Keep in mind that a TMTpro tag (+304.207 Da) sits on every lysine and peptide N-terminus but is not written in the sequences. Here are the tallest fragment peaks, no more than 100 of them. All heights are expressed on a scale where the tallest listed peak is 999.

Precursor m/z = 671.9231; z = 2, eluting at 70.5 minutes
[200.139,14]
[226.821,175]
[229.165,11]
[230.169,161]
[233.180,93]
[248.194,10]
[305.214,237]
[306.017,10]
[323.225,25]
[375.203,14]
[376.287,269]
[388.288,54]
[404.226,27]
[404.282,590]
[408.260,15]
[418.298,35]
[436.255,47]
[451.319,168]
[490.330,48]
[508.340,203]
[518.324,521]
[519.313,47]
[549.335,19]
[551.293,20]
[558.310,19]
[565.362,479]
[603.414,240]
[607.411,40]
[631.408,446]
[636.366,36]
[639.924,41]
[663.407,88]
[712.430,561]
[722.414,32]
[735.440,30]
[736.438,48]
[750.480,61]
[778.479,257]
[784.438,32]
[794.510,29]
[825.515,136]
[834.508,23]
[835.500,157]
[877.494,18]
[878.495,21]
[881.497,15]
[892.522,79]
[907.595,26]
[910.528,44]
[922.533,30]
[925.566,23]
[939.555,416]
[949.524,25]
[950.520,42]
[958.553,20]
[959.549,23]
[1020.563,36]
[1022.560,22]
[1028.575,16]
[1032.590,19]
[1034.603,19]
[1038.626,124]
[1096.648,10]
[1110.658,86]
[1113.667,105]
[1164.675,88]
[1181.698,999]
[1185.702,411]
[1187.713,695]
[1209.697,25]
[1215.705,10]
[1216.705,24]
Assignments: [(451.319, "y1"), (508.340, "y2"), (565.362, "y3"), (712.430, "y4"), (825.515, "y5"), (939.555, "y6"), (404.282, "b1"), (518.324, "b2"), (631.408, "b3"), (778.479, "b4"), (835.500, "b5"), (892.522, "b6"), (922.533, "y6-NH3"), (376.287, "a1"), (490.330, "a2"), (603.414, "a3"), (750.480, "a4"), (663.407, "precursor-NH3++"), (375.203, "int. NIF"), (305.214, "intact tag")]
Suggested sequence: VNIFGGK
P(correct): 99%
Also possible: none close
Molecular formula: C50[13C]14H105N11[15N]4O15; Calculated monoisotopic mass: 1341.8266 Da; Share of listed intensity explained: 55%; Bonds covered: 6 of 6; Observed mass: 1341.832 Da; Residues the ladder does not order: none

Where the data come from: Digested with trypsin. Instrument of acquisition: Orbitrap Fusion Lumos.